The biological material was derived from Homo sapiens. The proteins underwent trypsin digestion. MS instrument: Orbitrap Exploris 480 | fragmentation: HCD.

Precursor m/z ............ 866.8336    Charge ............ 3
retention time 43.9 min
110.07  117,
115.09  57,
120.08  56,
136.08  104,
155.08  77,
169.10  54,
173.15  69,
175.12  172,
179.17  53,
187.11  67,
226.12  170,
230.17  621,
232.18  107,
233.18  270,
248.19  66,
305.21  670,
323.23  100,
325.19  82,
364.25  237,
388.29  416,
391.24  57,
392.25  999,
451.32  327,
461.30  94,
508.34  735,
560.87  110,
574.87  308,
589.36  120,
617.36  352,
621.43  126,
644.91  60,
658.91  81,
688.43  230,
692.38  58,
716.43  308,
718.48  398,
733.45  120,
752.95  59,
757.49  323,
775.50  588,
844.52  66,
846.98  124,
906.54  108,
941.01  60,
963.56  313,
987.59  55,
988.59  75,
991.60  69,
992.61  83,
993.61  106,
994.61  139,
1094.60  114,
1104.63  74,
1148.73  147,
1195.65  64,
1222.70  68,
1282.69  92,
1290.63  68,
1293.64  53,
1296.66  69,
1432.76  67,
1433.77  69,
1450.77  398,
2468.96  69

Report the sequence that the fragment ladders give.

Since the precursor at m/z 866.8336 has charge 3+, its neutral mass is 2597.479 Da.

From a start of water plus a proton (19.018), the y ions read from the C-terminal end:
y1 451.32: +432.30 = K(+304.21)
y2 508.34: +57.02 = G
y3 621.43: +113.09 = L/I
y4 718.48: +97.05 = P
y5 775.50: +57.02 = G
y6 906.54: +131.04 = M
y7 963.56: +57.02 = G
y8 1094.60: +131.04 = M
y9 1195.65: +101.05 = T
y10 1282.69: +87.04 = S
y12 1450.77: +168.08 = maybe A + P; order not shown
MH+ exceeds the last y ion by 1147.72, corresponding to a stretch of undetermined residues

b ions, from the N-terminus, starting at a proton (1.007):
b1 392.25: +391.24 = S with the terminal +304.21
b3 617.36: +225.11 = maybe P + Q; order not shown
b4 716.43: +99.07 = V
b5 1148.73: +432.30 = K(+304.21)

Partial sequence: (tmtpro)-S{225.11}VK(tmtpro){168.08}STMGMGPLGK(tmtpro). I and L are not distinguished.

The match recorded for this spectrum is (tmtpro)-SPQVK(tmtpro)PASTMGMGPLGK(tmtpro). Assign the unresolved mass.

- PQ: calculated 225.111, observed 225.11
- PA: calculated 168.090, observed 168.08
The whole peptide comes to 2597.485 Da, against 2597.479 measured.

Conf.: confident, 99%
Annotated peaks:
392.25 → b1
508.34 → y2
305.21 → tag ion
775.50 → y5
718.48 → y4
1450.77 → y12
617.36 → b3
451.32 → y1
757.49 → internal-PQVK(tmtpro)
963.56 → y7
716.43 → b4
574.87 → b5^2
364.25 → a1
688.43 → a4
226.12 → internal-PQ
1148.73 → b5
621.43 → y3
846.98 → b11^2
589.36 → a3
1094.60 → y8
906.54 → y6
461.30 → a2
1282.69 → y10
325.19 → internal-PQV
658.91 → b7^2
155.08 → internal-GP
1433.77 → y12-18+i
1432.76 → y12-18
1195.65 → y9
941.01 → b13^2
752.95 → b9^2
169.10 → internal-PA